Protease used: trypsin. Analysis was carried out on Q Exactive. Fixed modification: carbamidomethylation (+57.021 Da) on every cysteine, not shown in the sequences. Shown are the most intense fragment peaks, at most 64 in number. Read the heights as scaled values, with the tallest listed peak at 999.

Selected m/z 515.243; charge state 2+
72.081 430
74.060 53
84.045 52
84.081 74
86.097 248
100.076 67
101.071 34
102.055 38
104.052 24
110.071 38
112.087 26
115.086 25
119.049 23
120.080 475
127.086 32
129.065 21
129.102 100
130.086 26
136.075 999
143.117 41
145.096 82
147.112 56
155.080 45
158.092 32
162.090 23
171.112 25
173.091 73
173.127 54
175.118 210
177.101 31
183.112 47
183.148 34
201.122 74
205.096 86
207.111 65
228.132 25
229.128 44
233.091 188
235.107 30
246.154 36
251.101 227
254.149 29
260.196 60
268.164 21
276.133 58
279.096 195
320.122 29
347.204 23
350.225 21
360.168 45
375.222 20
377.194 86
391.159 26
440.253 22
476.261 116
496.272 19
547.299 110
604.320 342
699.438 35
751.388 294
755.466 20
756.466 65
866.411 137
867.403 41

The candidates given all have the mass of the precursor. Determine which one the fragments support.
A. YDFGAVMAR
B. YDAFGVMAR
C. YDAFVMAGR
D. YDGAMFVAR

YDFGAVMAR (A).

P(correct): 99%
Assignments: immonium Y = 136.075; immonium F = 120.080; immonium V = 72.081; y6 = 604.320; y7 = 751.388; a2 = 251.101; y1 = 175.118; b2 = 279.096; y8 = 866.411; y4 = 476.261; y5 = 547.299; internal FG = 205.096; y3 = 377.194; internal FGA = 276.133; y3-NH3 = 360.168; y2-NH3 = 229.128; internal AV-CO = 143.117; y2 = 246.154; internal GA-CO = 101.071; y1-NH3 = 158.092; internal FG-CO = 177.101; internal DFG = 320.122; internal DFGA = 391.159; immonium R-NH3 = 112.087; internal GAV = 228.132; internal AV = 171.112; immonium M = 104.052; internal GA = 129.065